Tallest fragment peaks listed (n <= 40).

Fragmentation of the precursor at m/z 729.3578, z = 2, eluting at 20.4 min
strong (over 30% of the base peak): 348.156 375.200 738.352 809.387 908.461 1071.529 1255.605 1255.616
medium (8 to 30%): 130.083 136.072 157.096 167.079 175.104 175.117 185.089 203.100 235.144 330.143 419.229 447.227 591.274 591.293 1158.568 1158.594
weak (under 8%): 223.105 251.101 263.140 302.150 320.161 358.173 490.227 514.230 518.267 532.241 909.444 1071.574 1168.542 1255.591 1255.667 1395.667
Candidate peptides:
  TTPSYVAFTDAER (firm)
Modifications: none
Formula: C64H96N16O23
Error: +12.1 ppm
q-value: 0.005
Taxon: Schistosoma haematobium
Precursor neutral mass: 1456.701 Da
Ions assigned: 175.104 -> a2 | 175.117 -> y1 | 185.089 -> b2-H2O | 203.100 -> b2 | 223.105 -> int. SY-CO | 235.144 -> int. YV-CO | 251.101 -> int. SY | 263.140 -> int. YV | 302.150 -> int. AFT-H2O | 320.161 -> int. AFT | 330.143 -> int. PSY-H2O | 348.156 -> int. PSY | 358.173 -> y3-NH3 | 375.200 -> y3 | 419.229 -> int. VAFT | 447.227 -> int. PSYV | 490.227 -> y4 | 518.267 -> int. PSYVA | 532.241 -> b5-H2O | 591.274 -> y5 | 738.352 -> y6 | 809.387 -> y7 | 908.461 -> y8 | 1071.529 -> y9 | 1158.568 -> y10 | 1255.591 -> y11

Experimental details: Sample: Schistosoma haematobium. Conditions of this sample: run type: fraction series; strain: Egyptian strain; extract: OFFGEL fraction, trypsin digest; fraction: 4. Enzymatic digestion was performed using trypsin. MS used: TripleTOF 5600.